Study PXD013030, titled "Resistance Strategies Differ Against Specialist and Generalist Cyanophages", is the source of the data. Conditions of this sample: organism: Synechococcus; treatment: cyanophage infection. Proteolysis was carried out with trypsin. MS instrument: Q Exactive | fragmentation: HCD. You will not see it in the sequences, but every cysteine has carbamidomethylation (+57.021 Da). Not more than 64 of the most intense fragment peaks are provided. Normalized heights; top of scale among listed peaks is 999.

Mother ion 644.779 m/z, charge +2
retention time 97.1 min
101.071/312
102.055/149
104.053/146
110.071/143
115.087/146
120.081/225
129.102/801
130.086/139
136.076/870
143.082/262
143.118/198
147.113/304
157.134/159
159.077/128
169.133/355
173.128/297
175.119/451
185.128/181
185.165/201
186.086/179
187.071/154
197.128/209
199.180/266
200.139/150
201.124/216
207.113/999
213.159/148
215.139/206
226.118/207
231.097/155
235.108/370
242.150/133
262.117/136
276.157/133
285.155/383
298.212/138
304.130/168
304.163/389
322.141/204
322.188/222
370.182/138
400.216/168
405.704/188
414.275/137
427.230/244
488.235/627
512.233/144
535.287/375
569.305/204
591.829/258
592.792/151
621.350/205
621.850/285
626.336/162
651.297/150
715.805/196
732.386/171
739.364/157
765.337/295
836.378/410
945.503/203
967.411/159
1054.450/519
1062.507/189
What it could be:
* AYSMANYPDEK [99%]
Calculated mass: 1287.5442 Da
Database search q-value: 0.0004
Measured neutral mass: 1287.543 Da
Fragment assignments: imm(E) (102.055), imm(M) (104.053), y(1)-H2O (129.102), y(1)-NH3 (130.086), imm(Y) (136.076), y(1) (147.113), a(2) (207.113), b(2) (235.108), y(2) (276.157), b(3)-H2O (304.130), b(3) (322.141), y(4) (488.235), y(5) (651.297), y(6) (765.337), y(7) (836.378), y(8) (967.411), y(9) (1054.450)